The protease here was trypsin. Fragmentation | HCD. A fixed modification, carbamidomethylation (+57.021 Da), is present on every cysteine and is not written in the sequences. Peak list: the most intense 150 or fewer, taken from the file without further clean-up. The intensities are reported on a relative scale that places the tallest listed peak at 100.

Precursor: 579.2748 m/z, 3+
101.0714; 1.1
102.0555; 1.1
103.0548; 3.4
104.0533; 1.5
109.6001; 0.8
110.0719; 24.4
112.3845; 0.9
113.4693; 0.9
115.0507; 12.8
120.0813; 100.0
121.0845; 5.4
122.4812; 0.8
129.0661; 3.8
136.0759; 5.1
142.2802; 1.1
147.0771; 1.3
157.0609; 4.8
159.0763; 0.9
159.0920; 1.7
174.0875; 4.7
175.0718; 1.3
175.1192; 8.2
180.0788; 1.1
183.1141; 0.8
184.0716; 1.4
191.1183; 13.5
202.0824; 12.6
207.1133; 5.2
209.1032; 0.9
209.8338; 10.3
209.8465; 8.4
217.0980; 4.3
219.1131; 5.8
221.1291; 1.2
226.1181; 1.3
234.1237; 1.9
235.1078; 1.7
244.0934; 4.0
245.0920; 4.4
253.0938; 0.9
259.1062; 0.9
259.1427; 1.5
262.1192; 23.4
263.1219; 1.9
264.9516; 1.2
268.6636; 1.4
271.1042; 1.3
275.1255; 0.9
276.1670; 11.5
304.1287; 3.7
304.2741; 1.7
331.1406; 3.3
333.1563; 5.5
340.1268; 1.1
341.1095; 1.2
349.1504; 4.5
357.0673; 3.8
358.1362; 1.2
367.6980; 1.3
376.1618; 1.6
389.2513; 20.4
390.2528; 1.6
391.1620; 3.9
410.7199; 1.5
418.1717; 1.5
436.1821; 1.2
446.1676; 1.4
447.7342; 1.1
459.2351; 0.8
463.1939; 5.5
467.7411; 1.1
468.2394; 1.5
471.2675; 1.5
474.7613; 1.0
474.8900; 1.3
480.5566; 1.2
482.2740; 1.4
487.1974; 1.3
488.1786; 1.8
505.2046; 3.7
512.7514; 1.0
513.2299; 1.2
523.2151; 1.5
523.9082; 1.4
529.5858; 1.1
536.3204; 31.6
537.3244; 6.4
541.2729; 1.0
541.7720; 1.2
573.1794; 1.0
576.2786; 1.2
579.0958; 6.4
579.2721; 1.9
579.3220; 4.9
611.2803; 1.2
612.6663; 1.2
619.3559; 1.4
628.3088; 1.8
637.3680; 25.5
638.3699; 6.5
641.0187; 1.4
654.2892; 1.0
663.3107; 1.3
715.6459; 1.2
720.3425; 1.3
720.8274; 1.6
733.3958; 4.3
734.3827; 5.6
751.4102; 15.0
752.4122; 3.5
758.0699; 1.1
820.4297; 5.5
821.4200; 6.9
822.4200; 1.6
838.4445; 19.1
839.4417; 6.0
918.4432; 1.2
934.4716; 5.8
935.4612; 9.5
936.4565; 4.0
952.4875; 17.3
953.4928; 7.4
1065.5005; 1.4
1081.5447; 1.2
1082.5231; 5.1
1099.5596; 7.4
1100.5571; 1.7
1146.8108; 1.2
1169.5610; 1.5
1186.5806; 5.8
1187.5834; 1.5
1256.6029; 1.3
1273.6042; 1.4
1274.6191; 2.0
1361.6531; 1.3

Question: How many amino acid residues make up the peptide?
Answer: The peptide has 15 residues.

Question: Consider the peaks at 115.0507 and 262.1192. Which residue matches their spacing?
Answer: It works out to 147.0685, which fits phenylalanine (F) (residue mass 147.0684).

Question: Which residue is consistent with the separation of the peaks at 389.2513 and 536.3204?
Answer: Observed 147.0691, residue mass 147.0684, matched to phenylalanine (F).

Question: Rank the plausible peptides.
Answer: [Carbamyl]-AFNSSSFNSNTFLTR - 99%

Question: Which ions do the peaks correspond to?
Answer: 115.0507 b1, 120.0813 imm(F), 121.0845 imm(F) isotope, 147.0771 int SS-CO, 157.0609 int SS-H2O, 174.0875 int NS-CO, 175.0718 int SS, 175.1192 y1, 184.0716 int NS-H2O, 202.0824 int NS, 207.1133 int SF-CO, 217.0980 int SF-H2O, 234.1237 a2, 235.1078 int SF, 259.1427 y2-NH3, 262.1192 b2, 263.1219 b2 isotope, 268.6636 y4++, 276.1670 y2, 331.1406 int FNS-H2O, 349.1504 int FNS, 367.6980 y6-NH3++, 376.1618 b3, 389.2513 y3, 390.2528 y3 isotope, 410.7199 y7-H2O++, 436.1821 int FNSS, 446.1676 b4-NH3, 463.1939 b4, 467.7411 y8-H2O++, 536.3204 y4, 537.3244 y4 isotope, 541.2729 y9-H2O++, 541.7720 y9-NH3++, 579.2721 parent+++, 619.3559 y5-H2O, 628.3088 y11-H2O++, 637.3680 y5, 638.3699 y5 isotope, 733.3958 y6-H2O, 734.3827 y6-NH3, 751.4102 y6, 752.4122 y6 isotope, 820.4297 y7-H2O, 821.4200 y7-NH3, 822.4200 y7-NH3 isotope, 838.4445 y7, 839.4417 y7 isotope, 934.4716 y8-H2O, 935.4612 y8-NH3, 936.4565 y8-NH3 isotope, 952.4875 y8, 953.4928 y8 isotope, 1081.5447 y9-H2O, 1082.5231 y9-NH3, 1099.5596 y9, 1100.5571 y9 isotope, 1169.5610 y10-NH3, 1186.5806 y10, 1187.5834 y10 isotope, 1256.6029 y11-NH3